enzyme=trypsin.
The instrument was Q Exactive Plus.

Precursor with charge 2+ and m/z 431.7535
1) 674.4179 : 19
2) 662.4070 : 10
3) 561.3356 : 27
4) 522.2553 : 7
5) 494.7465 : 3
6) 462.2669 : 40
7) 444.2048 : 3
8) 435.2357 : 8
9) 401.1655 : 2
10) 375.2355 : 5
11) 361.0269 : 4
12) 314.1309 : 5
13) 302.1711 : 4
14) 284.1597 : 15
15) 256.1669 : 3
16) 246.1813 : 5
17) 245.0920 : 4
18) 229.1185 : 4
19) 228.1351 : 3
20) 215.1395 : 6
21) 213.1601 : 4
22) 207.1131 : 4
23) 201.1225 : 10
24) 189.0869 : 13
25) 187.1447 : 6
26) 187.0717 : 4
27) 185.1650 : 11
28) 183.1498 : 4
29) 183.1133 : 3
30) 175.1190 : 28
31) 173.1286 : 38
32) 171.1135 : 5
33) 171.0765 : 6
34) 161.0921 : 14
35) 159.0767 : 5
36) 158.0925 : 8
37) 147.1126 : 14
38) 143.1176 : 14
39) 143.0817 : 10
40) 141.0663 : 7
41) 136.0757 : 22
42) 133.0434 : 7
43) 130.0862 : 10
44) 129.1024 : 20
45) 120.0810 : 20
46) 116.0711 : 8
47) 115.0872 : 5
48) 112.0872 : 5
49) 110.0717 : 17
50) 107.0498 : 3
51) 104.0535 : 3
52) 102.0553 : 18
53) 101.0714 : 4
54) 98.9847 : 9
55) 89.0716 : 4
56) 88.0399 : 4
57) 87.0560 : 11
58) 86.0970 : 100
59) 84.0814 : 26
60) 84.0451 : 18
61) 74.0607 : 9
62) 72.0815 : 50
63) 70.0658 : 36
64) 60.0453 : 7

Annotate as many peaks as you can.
{"60.0453": "a1", "72.0815": "imm V", "74.0607": "imm T", "86.0970": "imm L/I", "112.0872": "imm R-NH3", "158.0925": "y1-NH3", "161.0921": "a2", "171.0765": "b2-H2O", "173.1286": "SL-CO internal", "175.1190": "y1", "183.1133": "SL-H2O internal", "185.1650": "LV-CO internal", "187.1447": "TL-CO internal", "189.0869": "b2", "201.1225": "SL internal", "213.1601": "LV internal", "215.1395": "TL internal", "284.1597": "b3-H2O", "302.1711": "b3", "375.2355": "y3", "462.2669": "y4", "561.3356": "y5", "674.4179": "y6"}

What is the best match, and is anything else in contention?
STLVSSLR - 99%

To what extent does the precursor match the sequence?
Referenced to the computed m/z of 431.7533, the error is +0.5 ppm.

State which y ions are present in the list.
y1, y3, y4, y5 and y6.